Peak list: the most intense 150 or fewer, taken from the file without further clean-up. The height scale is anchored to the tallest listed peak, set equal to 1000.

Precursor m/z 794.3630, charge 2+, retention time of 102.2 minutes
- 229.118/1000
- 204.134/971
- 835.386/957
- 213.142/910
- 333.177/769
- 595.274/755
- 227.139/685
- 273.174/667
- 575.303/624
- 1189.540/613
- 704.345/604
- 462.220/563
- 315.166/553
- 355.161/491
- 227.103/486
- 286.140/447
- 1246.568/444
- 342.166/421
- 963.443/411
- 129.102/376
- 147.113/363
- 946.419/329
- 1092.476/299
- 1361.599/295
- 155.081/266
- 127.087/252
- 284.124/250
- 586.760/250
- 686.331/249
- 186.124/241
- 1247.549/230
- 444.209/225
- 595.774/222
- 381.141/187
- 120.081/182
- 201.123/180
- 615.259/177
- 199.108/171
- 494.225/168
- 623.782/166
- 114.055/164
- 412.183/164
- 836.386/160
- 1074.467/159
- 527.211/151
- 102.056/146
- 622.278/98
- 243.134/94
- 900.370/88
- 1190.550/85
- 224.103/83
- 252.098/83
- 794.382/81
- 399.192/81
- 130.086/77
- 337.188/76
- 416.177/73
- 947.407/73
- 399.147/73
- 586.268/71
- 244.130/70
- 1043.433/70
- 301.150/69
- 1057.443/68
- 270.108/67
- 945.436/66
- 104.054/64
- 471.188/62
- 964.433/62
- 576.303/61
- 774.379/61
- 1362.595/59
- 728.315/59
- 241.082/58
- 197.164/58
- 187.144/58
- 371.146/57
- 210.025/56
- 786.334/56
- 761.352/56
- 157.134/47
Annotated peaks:
mz,ion
102.056,immonium E
104.054,immonium M
114.055,b1
127.087,int GP-CO
129.102,y1-H2O
130.086,y1-NH3
147.113,y1
155.081,int GP
186.124,y2-H2O
199.108,int PE-CO
201.123,int LD-CO
204.134,y2
227.103,int PE
227.139,b2
229.118,int LD
243.134,int EL
270.108,int DGP
284.124,int GPE
286.140,int LDG
315.166,y3-H2O
333.177,y3
342.166,b3
355.161,int PEQ
399.192,b4
412.183,int GPEQ
444.209,y4-H2O
462.220,y4
575.303,y5
576.303,y5 M+1
586.268,y10-H2O^2+
586.760,y10-NH3^2+
595.274,y10^2+
595.774,y10^2+ M+1
623.782,y11^2+
686.331,y6-H2O
704.345,y6
835.386,y7
836.386,y7 M+1
945.436,y8-H2O
946.419,y8-NH3
963.443,y8
1074.467,y9-H2O
1189.540,y10
1190.550,y10 M+1
1246.568,y11
1361.599,y12
1362.595,y12 M+1
Candidate peptides: {"[+42.0106]-ALDGPEQMELEEGK": "99%"}
Molecular formula: C66H106N16O27S; Matched intensity: 78%; Backbone bonds with an ion: 12 of 13; From protein: 26S proteasome regulatory subunit 8 (PSMC5, P62195); Protein positions: 2-15; Protein's organism: Homo sapiens

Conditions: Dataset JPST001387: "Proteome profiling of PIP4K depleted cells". Sample organism: Homo sapiens. Protein cleavage by trypsin. Instrument = Q Exactive.